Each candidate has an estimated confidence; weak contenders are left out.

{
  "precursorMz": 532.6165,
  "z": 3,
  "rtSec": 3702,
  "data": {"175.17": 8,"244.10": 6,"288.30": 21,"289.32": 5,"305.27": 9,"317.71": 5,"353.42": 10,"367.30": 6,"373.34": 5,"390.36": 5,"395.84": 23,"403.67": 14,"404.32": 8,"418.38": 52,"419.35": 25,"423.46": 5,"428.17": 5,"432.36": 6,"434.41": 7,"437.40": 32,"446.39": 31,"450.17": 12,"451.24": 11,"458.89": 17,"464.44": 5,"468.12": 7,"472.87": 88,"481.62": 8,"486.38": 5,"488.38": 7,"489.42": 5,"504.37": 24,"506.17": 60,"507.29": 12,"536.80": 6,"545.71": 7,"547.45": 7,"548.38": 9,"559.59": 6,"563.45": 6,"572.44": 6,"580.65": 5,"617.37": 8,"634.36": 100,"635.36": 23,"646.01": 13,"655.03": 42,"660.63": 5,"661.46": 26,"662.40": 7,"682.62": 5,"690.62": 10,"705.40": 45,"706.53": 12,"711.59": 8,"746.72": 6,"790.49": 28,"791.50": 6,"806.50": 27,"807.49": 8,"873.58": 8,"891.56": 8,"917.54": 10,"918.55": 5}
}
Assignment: (itraq8)-LDQETAQW(diox)LR
P(correct): 0.90
Runners-up: none close
Observed mass: 1594.828 Da; Residues whose order the peaks leave open: D2-Q3
What each peak is: 175.17: y1 +R | 288.30: y2 +L | 506.17: y3 +W(diox) | 634.36: y4 +Q | 317.71: y4(2+) | 705.40: y5 +A | 353.42: y5(2+) | 806.50: y6 +T | 403.67: y6(2+) | 418.38: b1 +(itraq8)-L | 661.46: b3 +DQ | 790.49: b4 +E | 891.56: b5 +T | 446.39: b5(2+) | 655.03: b8(2+) +AQW(diox) | 711.59: b9(2+) +L | 488.38: y3-H2O | 617.37: y4-NH3 | 917.54: y7-H2O | 437.40: b5-H2O(2+) | 472.87: b6-H2O(2+) | 536.80: b7-H2O(2+) | 646.01: b8-H2O(2+) | 390.36: a1 | 507.29: y3 13C | 635.36: y4 13C | 662.40: b3 13C | 706.53: y5 13C | 791.50: b4 13C | 807.49: y6 13C | 918.55: y7-H2O 13C

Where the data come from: Organism of origin: Rattus rattus. Sample conditions: material: INS-1E insulinoma cells; strain: INS-1E. Cleaved with trypsin. Acquisition details: instrument LTQ Orbitrap Velos, fragmentation CID. Fragment tolerance: 0.5 m/z.